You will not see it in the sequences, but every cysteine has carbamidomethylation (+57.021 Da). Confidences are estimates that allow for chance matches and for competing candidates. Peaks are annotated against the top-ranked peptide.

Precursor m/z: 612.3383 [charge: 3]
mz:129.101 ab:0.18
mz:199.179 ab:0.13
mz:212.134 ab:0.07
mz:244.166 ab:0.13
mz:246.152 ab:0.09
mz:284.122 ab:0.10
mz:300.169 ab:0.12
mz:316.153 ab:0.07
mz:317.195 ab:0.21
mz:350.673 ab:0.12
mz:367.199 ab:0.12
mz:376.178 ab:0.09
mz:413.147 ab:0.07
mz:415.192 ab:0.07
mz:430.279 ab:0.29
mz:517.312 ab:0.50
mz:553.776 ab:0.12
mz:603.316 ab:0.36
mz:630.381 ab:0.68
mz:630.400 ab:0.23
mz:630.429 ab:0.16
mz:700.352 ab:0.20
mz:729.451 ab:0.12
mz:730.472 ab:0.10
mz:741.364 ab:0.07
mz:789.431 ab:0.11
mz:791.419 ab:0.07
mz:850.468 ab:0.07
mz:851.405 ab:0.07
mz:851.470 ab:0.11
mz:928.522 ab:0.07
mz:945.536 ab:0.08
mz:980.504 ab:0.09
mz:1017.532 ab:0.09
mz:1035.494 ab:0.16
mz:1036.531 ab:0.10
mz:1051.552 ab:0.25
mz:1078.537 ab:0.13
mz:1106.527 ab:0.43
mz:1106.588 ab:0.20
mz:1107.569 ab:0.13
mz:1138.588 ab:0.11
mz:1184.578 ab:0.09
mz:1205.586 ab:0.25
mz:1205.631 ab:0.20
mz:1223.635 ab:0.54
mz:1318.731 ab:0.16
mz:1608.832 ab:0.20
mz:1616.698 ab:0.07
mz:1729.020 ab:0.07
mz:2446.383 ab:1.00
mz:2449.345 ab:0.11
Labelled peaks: y2 +AR at 246.152; y3 +A at 317.195; y4 +L at 430.279; y5 +S at 517.312; y6 +L at 630.400; y7 +V at 729.451; y15 at 1608.832; b9 at 1035.494; b10 +A at 1106.527; b10(2+) at 553.776; b11 +V at 1205.631; b11(2+) at 603.316; y3-NH3 at 300.169; a2 at 199.179
Rank 1: ILYREDTSGAVLSLAAR
Match confidence: very strong
Modified residues: none; Theoretical neutral mass: 1833.9949 Da; Error: -1.0 ppm; Share of listed intensity explained: 34%; Bonds covered: 8 of 16; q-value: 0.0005; Order taken from the database: Y3-G9, A16-R17

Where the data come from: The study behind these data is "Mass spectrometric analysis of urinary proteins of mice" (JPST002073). Origin (species): Mus musculus. Conditions of this sample: material: urine. Protein cleavage by trypsin. Mass spectrometer: TripleTOF 5600.